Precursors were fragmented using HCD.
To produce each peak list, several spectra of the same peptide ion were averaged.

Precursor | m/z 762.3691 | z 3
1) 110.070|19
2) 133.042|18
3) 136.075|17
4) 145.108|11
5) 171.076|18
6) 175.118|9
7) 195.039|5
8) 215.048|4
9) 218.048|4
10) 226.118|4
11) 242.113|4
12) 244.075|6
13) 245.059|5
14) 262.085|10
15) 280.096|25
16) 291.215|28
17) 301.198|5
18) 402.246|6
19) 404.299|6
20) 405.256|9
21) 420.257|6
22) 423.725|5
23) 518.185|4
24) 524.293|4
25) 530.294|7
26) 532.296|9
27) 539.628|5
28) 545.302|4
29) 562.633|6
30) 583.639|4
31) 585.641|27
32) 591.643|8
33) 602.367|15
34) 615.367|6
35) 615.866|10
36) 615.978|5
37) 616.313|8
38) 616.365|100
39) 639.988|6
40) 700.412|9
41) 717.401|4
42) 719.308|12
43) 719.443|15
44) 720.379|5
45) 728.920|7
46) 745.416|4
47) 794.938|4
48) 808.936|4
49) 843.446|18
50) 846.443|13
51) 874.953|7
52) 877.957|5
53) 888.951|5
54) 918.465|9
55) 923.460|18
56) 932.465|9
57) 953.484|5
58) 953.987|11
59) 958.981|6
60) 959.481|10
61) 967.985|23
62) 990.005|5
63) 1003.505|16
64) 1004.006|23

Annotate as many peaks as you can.
280.096 is y2, 717.401 is b5, 846.443 is b6, 423.725 is b6++, 616.365 is b8++, 700.412 is b10++, 728.920 is b11++, 808.936 is b12++, 888.951 is b13++, 932.465 is b14++, 967.985 is b15++, 1003.505 is b16++, 262.085 is y2-H2O, 923.460 is b14-H2O++, 958.981 is b15-H2O++, 959.481 is b15-NH3++, 226.118 is PAG internal, 133.042 is Imm-C(cam), 145.108 is intact tag, 1004.006 is b16++ isotope

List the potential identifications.
[iTRAQ4plex]-RLSSEEIK[iTRAQ4plex]PAGC[Carbamidomethyl]C[Carbamidomethyl]SAAC[Carbamidomethyl]T (prob. 99%)

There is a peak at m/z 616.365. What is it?
m/z 616.365 is due to b8++, that is, the first 8 residues (RLSSEEIK), charge 2+.

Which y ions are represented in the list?
y2.

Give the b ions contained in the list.
b5, b6, b8, b10, b11, b12, b13, b14, b15 and b16.